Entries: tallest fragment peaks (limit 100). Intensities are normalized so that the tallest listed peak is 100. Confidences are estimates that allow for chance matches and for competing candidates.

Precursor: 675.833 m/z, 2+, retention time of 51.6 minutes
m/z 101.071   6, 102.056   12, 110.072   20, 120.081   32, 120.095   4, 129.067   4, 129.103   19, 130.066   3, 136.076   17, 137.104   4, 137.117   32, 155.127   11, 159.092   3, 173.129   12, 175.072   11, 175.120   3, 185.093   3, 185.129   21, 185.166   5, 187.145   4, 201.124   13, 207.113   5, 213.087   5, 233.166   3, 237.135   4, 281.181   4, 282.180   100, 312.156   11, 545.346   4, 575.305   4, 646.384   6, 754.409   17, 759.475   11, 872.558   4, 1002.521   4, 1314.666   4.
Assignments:
m/z 185.129: y1 +R[+10.0083]
m/z 282.180: y2 +P
m/z 754.409: y6
m/z 1002.521: y8 +FT
m/z 175.072: b2 +SS
m/z 185.093: internal-DP-CO
m/z 213.087: internal-DP
m/z 120.081: immonium F
Match: SSSSFTPFIDPR[+10.0083]
Estimated confidence: favoured, 65%
Other candidates: something else - outside chance, 35%

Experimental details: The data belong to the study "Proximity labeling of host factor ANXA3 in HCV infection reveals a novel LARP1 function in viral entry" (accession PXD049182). Experimental condition: organism: Homo sapiens; hepatitis C virus; strain: Huh7.5; material: cell lysate streptavidin pull-down; extract: biotinylated proteins, streptavidin enrichment, in-gel trypsin digest. Digestion protease: trypsin. Fragmentation by HCD; spectra measured on Q Exactive.